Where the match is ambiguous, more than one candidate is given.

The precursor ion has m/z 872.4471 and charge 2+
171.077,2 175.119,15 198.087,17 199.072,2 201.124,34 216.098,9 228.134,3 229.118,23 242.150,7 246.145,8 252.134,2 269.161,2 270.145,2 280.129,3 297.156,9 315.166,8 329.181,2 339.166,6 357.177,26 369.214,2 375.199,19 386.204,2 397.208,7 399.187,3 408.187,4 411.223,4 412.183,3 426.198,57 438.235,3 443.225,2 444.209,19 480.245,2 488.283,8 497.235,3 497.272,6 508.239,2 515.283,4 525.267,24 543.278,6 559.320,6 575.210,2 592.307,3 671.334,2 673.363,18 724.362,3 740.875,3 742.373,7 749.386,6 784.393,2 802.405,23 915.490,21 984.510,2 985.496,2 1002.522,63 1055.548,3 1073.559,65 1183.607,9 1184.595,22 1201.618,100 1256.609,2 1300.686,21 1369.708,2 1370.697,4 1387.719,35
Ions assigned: 175.12 is y1; 375.20 is y3; 488.28 is y4; 559.32 is y5; 673.36 is y6; 802.41 is y7; 915.49 is y8; 1002.52 is y9; 1073.56 is y10; 1201.62 is y11; 1300.69 is y12; 1387.72 is y13; 229.12 is b2; 357.18 is b3; 444.21 is b4; 543.28 is b5; 671.33 is b6; 742.37 is b7; 1256.61 is b12; 1369.71 is b13; 784.39 is y7-H2O; 984.51 is y9-H2O; 985.50 is y9-NH3; 1055.55 is y10-H2O; 1183.61 is y11-H2O; 1184.60 is y11-NH3; 592.31 is y11-H2O^2; 1370.70 is y13-NH3; 749.39 is y14-H2O^2; 339.17 is b3-H2O; 426.20 is b4-H2O; 525.27 is b5-H2O; 724.36 is b7-H2O; 201.12 is a2; 329.18 is a3; 515.28 is a5; 198.09 is QS-H2O internal; 216.10 is QS internal; 228.13 is VQ internal; 242.15 is LQ internal; 297.16 is QSV-H2O internal; 315.17 is QSV internal; 386.20 is SVQA internal; 443.23 is QSVQ internal
ID: DLQSVQASLENALAER
Est. probability: 99%
Next best: none
PTMs: none; Molecular formula: C72H122N22O28; Monoisotopic mass: 1742.8799 Da; Error: -0.1 ppm; Matched intensity: 92%; Bond coverage: 13 of 15; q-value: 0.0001; Taxon: Synechocystis sp.

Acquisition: Organism: Synechocystis sp. PCC 6803 substr. GT-I. Sample conditions: strain: PCC 6803 substrain GT-I; material: cells; medium: BG-11; setting: turbidostat photobioreactor, artificial day-night light regime, 7% CO2. The protease here was trypsin. The peptide ions were fragmented by HCD; the mass spectrometer was Q Exactive HF.